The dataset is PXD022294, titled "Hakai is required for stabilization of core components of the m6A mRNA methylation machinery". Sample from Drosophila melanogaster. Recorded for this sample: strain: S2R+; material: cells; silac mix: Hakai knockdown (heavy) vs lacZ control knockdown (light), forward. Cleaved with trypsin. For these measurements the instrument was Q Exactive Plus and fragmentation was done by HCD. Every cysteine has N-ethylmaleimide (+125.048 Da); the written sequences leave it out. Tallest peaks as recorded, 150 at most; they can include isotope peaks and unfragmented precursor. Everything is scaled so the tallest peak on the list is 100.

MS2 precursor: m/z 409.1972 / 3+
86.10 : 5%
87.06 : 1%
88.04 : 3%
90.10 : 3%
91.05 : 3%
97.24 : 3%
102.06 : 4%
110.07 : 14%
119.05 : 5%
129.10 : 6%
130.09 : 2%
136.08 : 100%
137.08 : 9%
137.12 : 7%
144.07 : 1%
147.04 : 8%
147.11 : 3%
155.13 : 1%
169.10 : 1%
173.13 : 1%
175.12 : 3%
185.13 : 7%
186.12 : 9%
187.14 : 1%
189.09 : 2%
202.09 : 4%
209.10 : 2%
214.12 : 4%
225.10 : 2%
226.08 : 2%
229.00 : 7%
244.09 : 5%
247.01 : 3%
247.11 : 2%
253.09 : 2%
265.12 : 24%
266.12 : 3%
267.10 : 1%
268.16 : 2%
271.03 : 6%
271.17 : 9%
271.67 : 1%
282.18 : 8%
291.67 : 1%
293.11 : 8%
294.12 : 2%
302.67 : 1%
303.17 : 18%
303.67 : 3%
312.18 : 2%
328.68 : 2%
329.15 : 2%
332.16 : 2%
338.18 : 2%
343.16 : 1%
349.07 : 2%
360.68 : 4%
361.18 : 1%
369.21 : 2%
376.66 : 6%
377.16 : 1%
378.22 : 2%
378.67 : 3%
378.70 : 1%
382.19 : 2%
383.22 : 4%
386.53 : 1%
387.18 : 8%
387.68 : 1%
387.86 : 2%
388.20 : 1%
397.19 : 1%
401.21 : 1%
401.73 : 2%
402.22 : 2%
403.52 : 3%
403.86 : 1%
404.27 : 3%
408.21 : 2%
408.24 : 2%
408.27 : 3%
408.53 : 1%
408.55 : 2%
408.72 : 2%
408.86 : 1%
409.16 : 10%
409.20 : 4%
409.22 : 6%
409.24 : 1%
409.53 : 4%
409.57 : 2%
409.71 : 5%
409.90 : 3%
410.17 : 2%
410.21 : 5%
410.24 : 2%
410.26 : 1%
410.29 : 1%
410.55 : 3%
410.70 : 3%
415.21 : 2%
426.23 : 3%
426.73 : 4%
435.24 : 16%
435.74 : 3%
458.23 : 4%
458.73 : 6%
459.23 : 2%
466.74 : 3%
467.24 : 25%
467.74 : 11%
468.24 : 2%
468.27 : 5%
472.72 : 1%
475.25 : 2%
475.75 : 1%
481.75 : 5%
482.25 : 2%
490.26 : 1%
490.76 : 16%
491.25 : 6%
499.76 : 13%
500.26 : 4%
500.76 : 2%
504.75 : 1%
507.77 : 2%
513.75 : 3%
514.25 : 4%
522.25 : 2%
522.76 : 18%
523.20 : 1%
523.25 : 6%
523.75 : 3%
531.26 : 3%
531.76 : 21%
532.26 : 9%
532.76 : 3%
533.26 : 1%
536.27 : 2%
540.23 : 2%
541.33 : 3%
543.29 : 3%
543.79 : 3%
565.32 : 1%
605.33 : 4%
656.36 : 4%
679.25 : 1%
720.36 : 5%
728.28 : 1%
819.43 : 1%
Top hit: YENVDHK(+8)M(ox)R(+10)
Estimated probability: 99%
Modifications: a heavy SILAC label on K7, oxidation on M8 and a heavy SILAC label on R9
Formula: C38[13C]12H78N10[15N]6O17S
Theoretical neutral mass: 1224.5676 Da
Precursor mass error: +1.7 ppm
Matched intensity: 62%
Bonds covered: 8 of 8
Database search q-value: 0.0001
Protein: Failed axon connections (fax, Q95RI5)
Ions assigned: 87.06 immonium N, 88.04 immonium D, 102.06 immonium E, 110.07 immonium H, 136.08 immonium Y, 137.08 immonium Y isotope, 185.13 y1, 186.12 internal NV-CO, 214.12 internal NV, 225.10 internal DH-CO, 226.08 internal EN-H2O, 244.09 internal EN, 253.09 internal DH, 265.12 a2, 266.12 a2 isotope, 268.16 y2-CH4SO, 271.17 y4-CH4SO++, 271.67 y4-CH4SO++ isotope, 293.11 b2, 294.12 b2 isotope, 303.17 y4++, 303.67 y4++ isotope, 328.68 y5-CH4SO++, 329.15 internal NVD, 332.16 y2, 343.16 internal ENV, 360.68 y5++, 361.18 y5++ isotope, 387.86 prec-CH4SO+++, 388.20 prec-CH4SO+++ isotope, 401.21 y6-H2O++, 403.52 prec-NH3+++, 403.86 prec-NH3+++ isotope, 404.27 y3-CH4SO, 409.20 prec+++, 409.53 prec+++ isotope, 435.24 y7-CH4SO++, 435.74 y7-CH4SO++ isotope, 458.23 y7-H2O++, 458.73 y7-NH3++, 459.23 y7-NH3++ isotope, 467.24 y7++, 467.74 y7++ isotope, 468.24 y7++ 2nd isotope, 468.27 y3, 499.76 y8-CH4SO++, 500.26 y8-CH4SO++ isotope, 500.76 y8-CH4SO++ 2nd isotope, 522.76 y8-H2O++, 523.25 y8-H2O++ isotope, 531.76 y8++, 532.26 y8++ isotope, 532.76 y8++ 2nd isotope, 533.26 y8++ 3rd isotope, 541.33 y4-CH4SO, 605.33 y4, 656.36 y5-CH4SO, 720.36 y5, 819.43 y6